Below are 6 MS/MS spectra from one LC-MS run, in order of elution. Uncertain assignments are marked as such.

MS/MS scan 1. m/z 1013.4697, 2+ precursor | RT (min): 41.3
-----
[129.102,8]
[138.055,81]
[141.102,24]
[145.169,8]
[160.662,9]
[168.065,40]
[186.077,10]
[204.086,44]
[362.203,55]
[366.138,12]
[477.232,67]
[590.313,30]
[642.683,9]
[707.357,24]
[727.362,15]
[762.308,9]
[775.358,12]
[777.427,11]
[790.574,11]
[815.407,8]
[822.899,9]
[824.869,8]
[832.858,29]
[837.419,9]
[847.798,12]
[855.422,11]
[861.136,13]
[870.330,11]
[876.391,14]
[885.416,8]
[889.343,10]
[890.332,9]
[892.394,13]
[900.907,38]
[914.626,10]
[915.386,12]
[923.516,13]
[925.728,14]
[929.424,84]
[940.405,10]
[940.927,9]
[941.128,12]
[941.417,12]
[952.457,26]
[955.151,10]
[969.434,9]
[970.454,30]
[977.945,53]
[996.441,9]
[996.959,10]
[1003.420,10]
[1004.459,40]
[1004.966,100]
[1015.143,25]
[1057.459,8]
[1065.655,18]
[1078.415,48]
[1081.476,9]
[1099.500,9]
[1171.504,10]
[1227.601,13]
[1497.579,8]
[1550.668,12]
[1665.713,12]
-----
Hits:
#1 APGPSTC[+57.0215]QKEN[+0.9840]QHLDSQK (99%)
Mods: carbamidomethylation on C7 and deamidation on N11
Error: +1.3 ppm
Matched intensity: 54%
Protein match: A-kinase anchor protein 4 (AKAP4, Q5JQC9)
Residues: 606-623
Stretches of unproven order: P4-Q8
Peak assignments: 129.102 y1-H2O+ | 141.102 a2+ | 362.203 y3+ | 477.232 y4+ | 590.313 y5+ | 727.362 y6+ | 775.358 b14++ | 832.858 b15++ | 837.419 y7-H2O+ | 855.422 y7+ | 876.391 b16++ | 892.394 y15-NH3++ | 900.907 y15++ | 929.424 y16++ | 940.405 b17++ | 952.457 y8-H2O+ | 969.434 y17-NH3++ | 970.454 y8+ | 977.945 y17++ | 1004.459 precursor-H2O++ | 1004.966 precursor-NH3++ | 1081.476 y9-H2O+ | 1099.500 y9+ | 1171.504 b11+ | 1227.601 y10+

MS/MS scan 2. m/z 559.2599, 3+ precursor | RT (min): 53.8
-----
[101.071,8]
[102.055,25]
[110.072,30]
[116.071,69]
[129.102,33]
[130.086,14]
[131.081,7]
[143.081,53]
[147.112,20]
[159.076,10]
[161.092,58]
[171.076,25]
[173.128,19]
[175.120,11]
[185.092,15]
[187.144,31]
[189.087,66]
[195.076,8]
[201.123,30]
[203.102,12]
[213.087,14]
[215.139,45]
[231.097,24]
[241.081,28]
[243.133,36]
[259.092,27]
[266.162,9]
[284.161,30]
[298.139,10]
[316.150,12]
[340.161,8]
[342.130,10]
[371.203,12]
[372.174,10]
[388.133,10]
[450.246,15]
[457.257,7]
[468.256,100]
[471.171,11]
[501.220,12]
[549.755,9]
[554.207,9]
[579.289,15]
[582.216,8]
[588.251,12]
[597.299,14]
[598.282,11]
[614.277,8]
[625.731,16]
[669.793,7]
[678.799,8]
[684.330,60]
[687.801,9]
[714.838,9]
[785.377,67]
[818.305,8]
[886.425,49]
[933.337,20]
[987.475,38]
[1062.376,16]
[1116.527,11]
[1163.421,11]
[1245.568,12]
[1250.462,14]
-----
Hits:
#1 STIEEETTTSEPSHK (99%)
Mods: none
Error: -0.3 ppm
Matched intensity: 69%
Protein match: Equatorin (EQTN, Q9NQ60)
Residues: 108-122
Stretches of unproven order: S1-T2, S13-H14
Peak assignments: 102.055 imm. E | 110.072 imm. H | 129.102 y1-H2O+ | 130.086 y1-NH3+ | 147.112 y1+ | 161.092 a2+ | 171.076 b2-H2O+ | 185.092 internal PS | 187.144 internal TI-CO | 189.087 b2+ | 203.102 internal TT | 213.087 internal ET-H2O | 215.139 internal TI | 231.097 internal ET | 241.081 internal EE-H2O | 243.133 internal IE | 259.092 internal EE | 266.162 y2-H2O+ | 284.161 b3-H2O+ | 371.203 y3+ | 372.174 internal IEE | 388.133 internal EEE | 450.246 y4-H2O+ | 468.256 y4+ | 549.755 y10-H2O++ | 579.289 y5-H2O+ | 597.299 y5+ | 614.277 y11-H2O++ | 678.799 y12-H2O++ | 684.330 y6+ | 687.801 y12++ | 785.377 y7+ | 886.425 y8+ | 987.475 y9+ | 1245.568 y11+
Probably mixed in: LSDLSTEDDDSGHC[+57.0215]K (3+, m/z 560.23): 201.123 b2+ | 316.150 b3+ | 501.220 y4+ | 588.251 y5+ | 818.305 y7+ | 933.337 y8+ | 1062.376 y9+ | 1163.421 y10+ | 1250.462 y11+

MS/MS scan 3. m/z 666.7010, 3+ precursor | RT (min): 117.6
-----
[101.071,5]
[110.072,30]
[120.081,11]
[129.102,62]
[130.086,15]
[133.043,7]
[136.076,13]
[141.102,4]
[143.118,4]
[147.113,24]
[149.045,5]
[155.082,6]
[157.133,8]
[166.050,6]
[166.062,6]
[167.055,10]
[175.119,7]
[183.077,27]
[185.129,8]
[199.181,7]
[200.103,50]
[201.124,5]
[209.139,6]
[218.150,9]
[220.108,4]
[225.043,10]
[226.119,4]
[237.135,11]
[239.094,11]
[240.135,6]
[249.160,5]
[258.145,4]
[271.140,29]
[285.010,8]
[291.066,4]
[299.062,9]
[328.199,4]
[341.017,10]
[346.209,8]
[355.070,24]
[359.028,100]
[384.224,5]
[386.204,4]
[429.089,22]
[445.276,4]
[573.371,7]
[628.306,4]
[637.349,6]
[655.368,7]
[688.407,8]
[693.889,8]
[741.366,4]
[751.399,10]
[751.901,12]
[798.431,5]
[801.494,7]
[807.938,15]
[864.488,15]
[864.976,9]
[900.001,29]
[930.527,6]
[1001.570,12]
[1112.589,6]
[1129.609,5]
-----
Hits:
#1 AQALLDEKQAELDKVQAK (99%)
Mods: none
Error: +0.9 ppm
Matched intensity: 48%
Protein match: Dynein axonemal heavy chain 8 (DNAH8, Q96JB1)
Residues: 3311-3328
Stretches of unproven order: A1-Q2, E7-K8, E11-L12
Peak assignments: 101.071 imm. Q | 129.102 y1-H2O+ | 130.086 y1-NH3+ | 147.113 y1+ | 183.077 b2-NH3+ | 200.103 b2+ | 201.124 y2-NH3+ | 218.150 y2+ | 271.140 b3+ | 328.199 y3-H2O+ | 346.209 y3+ | 384.224 b4+ | 386.204 internal EKQ | 445.276 y4+ | 573.371 y5+ | 688.407 y6+ | 693.889 y12++ | 751.399 y13++ | 751.901 y13++ iso1 | 807.938 y14++ | 864.488 y15++ | 900.001 y16++ | 930.527 y8+ | 1001.570 y9+ | 1112.589 y10-NH3+ | 1129.609 y10+

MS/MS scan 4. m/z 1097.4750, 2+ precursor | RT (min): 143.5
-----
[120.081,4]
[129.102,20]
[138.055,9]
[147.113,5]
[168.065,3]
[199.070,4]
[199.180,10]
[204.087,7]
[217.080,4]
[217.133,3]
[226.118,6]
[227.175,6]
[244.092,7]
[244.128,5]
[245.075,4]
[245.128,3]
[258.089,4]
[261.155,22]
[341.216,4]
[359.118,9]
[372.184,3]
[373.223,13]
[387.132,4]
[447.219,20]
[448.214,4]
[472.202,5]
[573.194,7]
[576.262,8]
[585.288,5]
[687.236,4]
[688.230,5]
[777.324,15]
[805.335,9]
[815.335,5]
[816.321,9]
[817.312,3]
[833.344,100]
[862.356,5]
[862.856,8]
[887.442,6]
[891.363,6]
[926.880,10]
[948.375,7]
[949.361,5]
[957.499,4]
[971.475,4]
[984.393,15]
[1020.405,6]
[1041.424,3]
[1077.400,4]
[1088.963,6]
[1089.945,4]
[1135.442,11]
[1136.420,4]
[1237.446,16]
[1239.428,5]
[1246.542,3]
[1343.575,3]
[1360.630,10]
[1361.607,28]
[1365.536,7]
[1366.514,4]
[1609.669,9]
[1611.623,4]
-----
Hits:
#1 LLN[+0.9840]ENPFKC[+57.0215]EDPC[+57.0215]EGENK (70%)
#2 LLNEN[+0.9840]PFKC[+57.0215]EDPC[+57.0215]EGENK (25%)
Positional isomers that this scan does not fully resolve.
Protein match: A-kinase anchor protein 4 (AKAP4, Q5JQC9)
Residues: 637-654
Peak assignments (best match): 120.081 imm. F | 129.102 y1-H2O+ | 147.113 y1+ | 199.180 a2+ | 217.133 internal PF-CO | 227.175 b2+ | 244.092 internal EN | 244.128 y2-NH3+ | 245.075 internal N[+0.9840]E | 245.128 internal PF | 258.089 internal PC[+57.0215] | 261.155 y2+ | 359.118 internal N[+0.9840]EN | 372.184 y3-H2O+ | 373.223 internal PFK | 387.132 internal PC[+57.0215]E | 447.219 y4+ | 472.202 internal LN[+0.9840]EN | 573.194 internal PC[+57.0215]EGE | 576.262 y5+ | 585.288 b5+ | 687.236 internal PC[+57.0215]EGEN | 777.324 internal PFKC[+57.0215]ED | 805.335 y13++ | 815.335 y7-H2O+ | 816.321 y7-NH3+ | 833.344 y7+ | 862.356 y14++ | 862.856 y14++ iso1 | 926.880 y15++ | 948.375 y8+ | 957.499 b8+ | 984.393 y16++ | 1088.963 precursor-NH3++ | 1237.446 y10+ | 1361.607 b11+ | 1365.536 y11+ | 1609.669 y13+

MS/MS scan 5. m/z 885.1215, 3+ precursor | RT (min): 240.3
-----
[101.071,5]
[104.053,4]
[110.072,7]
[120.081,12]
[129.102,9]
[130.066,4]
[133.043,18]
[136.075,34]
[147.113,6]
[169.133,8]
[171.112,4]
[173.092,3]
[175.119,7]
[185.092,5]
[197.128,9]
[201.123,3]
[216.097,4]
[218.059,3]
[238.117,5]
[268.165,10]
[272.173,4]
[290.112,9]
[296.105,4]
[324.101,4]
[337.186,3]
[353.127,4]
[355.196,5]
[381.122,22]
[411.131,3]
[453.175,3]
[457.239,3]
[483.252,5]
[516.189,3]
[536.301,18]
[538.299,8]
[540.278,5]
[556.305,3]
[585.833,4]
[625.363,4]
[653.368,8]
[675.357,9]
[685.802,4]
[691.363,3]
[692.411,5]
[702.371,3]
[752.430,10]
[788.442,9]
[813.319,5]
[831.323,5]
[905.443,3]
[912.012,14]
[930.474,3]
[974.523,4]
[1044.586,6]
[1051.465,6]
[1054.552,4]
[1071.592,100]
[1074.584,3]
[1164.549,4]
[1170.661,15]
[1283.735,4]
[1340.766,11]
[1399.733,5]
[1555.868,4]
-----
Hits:
#1 YGC[+57.0215]YSSLPVASQGLVPSVLHSYLR (99%)
Mods: carbamidomethylation on C3
Error: +2.1 ppm
Matched intensity: 71%
Protein match: Testis-expressed protein 26 (TEX26, Q8N6G2)
Residues: 202-225
Stretches of unproven order: Y1-C3, Y4-L7, P8-A10, S11-Q12, P16-V18, S21-L23
Peak assignments: 101.071 imm. Q | 110.072 imm. H | 133.043 imm. C(cam) | 136.075 imm. Y | 169.133 internal PV-CO | 171.112 internal VA | 175.119 y1+ | 185.092 internal PS | 197.128 internal PV | 201.123 internal SL | 216.097 internal SQ | 218.059 internal GC[+57.0215] | 268.165 internal PVA | 296.105 internal C[+57.0215]Y-CO | 324.101 internal C[+57.0215]Y | 353.127 a3+ | 355.196 internal PVAS | 381.122 b3+ | 411.131 internal C[+57.0215]YS | 483.252 internal PVASQ | 536.301 y9++ | 538.299 y4+ | 540.278 internal PVASQG | 585.833 y10++ | 675.357 y5+ | 788.442 y6+ | 813.319 b7-H2O+ | 912.012 y17++ | 1071.592 y9+ | 1170.661 y10+ | 1283.735 y11+ | 1340.766 y12+ | 1555.868 y14+

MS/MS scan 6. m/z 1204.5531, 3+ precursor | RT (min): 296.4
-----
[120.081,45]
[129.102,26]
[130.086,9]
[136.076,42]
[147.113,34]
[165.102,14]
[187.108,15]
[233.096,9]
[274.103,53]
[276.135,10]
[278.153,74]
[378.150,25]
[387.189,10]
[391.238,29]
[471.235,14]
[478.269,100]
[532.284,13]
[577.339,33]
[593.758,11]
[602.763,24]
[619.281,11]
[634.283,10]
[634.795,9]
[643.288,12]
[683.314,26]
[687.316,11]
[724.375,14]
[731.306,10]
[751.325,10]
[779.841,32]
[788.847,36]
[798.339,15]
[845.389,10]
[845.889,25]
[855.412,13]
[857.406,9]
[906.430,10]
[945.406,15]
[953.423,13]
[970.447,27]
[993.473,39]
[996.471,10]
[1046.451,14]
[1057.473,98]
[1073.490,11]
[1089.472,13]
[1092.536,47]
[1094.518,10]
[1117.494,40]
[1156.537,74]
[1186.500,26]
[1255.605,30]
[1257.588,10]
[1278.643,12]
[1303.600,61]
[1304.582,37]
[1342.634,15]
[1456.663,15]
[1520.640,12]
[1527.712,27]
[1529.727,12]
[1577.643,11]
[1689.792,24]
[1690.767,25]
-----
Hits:
#1 GQERPDDFTASVSEGIMTYANSVVSDMM[+15.9949]VSIMK (95%)
Mods: oxidation on M28
Error: +2.1 ppm
Matched intensity: 86%
Protein match: A-kinase anchor protein 3 (AKAP3, O75969)
Residues: 270-302
Stretches of unproven order: G1-R4, P5-D6, S13-G15, M17-T18
Peak assignments: 120.081 imm. F | 129.102 y1-H2O+ | 130.086 y1-NH3+ | 136.076 imm. Y | 147.113 y1+ | 187.108 internal SV | 233.096 internal MT | 274.103 internal SEG | 276.135 b5-NH3++ | 278.153 y2+ | 378.150 internal MM[+15.9949]V | 387.189 internal SEGI | 391.238 y3+ | 471.235 b4+ | 478.269 y4+ | 577.339 y5+ | 593.758 b11-H2O++ | 602.763 b11++ | 643.288 b12-H2O++ | 683.314 b6+ | 724.375 y6+ | 751.325 b14-H2O++ | 779.841 b15-H2O++ | 788.847 b15++ | 798.339 b7+ | 845.389 b16++ | 845.889 y15++ | 855.412 y7+ | 945.406 b8+ | 953.423 y8-NH3+ | 970.447 y8+ | 993.473 y9-CH4SO+ | 1046.451 b9+ | 1057.473 y9+ | 1092.536 y10-CH4SO+ | 1117.494 b10+ | 1156.537 y10+ | 1186.500 b11-H2O+ | 1255.605 y11+ | 1278.643 y12-CH4SO+ | 1303.600 b12+ | 1342.634 y12+ | 1456.663 y13+ | 1527.712 y14+ | 1689.792 b16+ | 1690.767 y15+

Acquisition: In terms of species, the sample is from Homo sapiens. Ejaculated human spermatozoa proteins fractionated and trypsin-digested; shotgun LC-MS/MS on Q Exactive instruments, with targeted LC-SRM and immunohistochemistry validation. Conditions of this sample: material: ejaculated spermatozoa. The peptides come from proteins digested with trypsin. Fragmentation type: HCD.